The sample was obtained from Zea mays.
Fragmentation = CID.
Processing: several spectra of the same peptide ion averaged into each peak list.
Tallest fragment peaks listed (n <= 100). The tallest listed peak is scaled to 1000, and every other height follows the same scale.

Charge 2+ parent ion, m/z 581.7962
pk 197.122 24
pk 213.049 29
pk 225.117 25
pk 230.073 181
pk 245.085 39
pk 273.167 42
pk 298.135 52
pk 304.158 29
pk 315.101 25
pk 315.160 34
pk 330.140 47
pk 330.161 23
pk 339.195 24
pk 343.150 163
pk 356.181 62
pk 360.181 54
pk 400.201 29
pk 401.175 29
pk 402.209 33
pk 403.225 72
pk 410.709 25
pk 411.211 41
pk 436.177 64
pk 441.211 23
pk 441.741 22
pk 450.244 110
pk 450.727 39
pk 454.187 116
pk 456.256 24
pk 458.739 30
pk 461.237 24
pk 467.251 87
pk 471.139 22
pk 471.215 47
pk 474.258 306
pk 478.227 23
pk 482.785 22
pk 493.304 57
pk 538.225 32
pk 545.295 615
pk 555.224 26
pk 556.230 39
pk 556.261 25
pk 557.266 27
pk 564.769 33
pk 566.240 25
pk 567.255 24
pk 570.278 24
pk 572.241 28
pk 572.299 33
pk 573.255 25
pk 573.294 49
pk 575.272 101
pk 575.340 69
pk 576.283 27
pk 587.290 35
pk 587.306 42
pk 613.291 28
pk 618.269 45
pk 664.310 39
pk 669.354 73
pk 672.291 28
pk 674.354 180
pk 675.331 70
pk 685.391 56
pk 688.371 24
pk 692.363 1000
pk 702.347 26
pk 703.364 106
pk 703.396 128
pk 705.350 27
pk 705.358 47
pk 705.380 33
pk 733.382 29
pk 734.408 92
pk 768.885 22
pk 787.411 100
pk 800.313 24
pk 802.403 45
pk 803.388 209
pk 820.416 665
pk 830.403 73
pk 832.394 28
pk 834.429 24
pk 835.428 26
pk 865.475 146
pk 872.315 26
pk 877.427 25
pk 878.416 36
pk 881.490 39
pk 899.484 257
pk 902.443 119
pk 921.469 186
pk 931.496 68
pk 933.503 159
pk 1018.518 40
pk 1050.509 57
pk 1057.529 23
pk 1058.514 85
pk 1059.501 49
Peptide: DNLQFAAVER, very high, 99%
Modifications: none | Elemental formula: C50H79N15O17 | Theoretical neutral mass: 1161.5778 Da | Intensity explained: 54%
Assignments:
304.16 → y2
403.23 → y3
474.26 → y4
545.30 → y5
692.36 → y6
820.42 → y7
410.71 → y7^2
933.50 → y8
467.25 → y8^2
230.07 → b2
343.15 → b3
471.22 → b4
618.27 → b5
456.26 → y4-18
674.35 → y6-18
675.33 → y6-17
802.40 → y7-18
803.39 → y7-17
402.21 → y7-17^2
458.74 → y8-17^2
213.05 → b2-17
454.19 → b4-17
672.29 → b6-17
315.16 → a3
573.26 → precursor-17^2
356.18 → internal NLQ